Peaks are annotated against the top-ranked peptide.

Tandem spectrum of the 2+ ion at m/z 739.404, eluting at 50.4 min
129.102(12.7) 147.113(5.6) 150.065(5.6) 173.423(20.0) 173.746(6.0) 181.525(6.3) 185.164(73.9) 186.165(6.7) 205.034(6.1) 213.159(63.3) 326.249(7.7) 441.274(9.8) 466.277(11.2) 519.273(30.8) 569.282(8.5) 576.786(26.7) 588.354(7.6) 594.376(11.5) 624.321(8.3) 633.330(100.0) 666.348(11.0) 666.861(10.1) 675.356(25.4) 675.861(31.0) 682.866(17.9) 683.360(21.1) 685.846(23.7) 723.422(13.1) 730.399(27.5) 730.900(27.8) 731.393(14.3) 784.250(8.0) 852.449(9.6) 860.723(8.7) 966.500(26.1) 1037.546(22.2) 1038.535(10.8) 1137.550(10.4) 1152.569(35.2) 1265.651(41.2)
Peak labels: 147.113 [y1] | 466.277 [y3] | 594.376 [y4] | 723.422 [y5] | 852.449 [y6] | 966.500 [y7] | 1037.546 [y8] | 519.273 [y8 2+] | 1152.569 [y9] | 576.786 [y9 2+] | 1265.651 [y10] | 633.330 [y10 2+] | 682.866 [y11 2+] | 213.159 [b2] | 326.249 [b3] | 441.274 [b4] | 666.348 [b11 2+] | 129.102 [y1-H2O] | 624.321 [y10-H2O 2+] | 185.164 [a2] | 730.399 [precursor-H2O 2+] | 730.900 [precursor-NH3 2+]
Peptide call: LVIDANEEKYRK
Estimated probability: 0.99
Modified residues: none
Formula: C65H108N18O21
Monoisotopic mass: 1476.7936 Da
Matched intensity: 72%
Bonds covered: 10 of 11
Measured neutral mass: 1476.793 Da
Order not fixed by the main ion series: Y10-R11

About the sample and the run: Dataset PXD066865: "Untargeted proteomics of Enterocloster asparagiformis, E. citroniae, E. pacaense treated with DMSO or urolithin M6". Conditions of this sample: material: cell lysate; treatment: vehicle (DMSO); time: 4 h. Digestion of the proteins employed trypsin. MS/MS acquired on Orbitrap Fusion.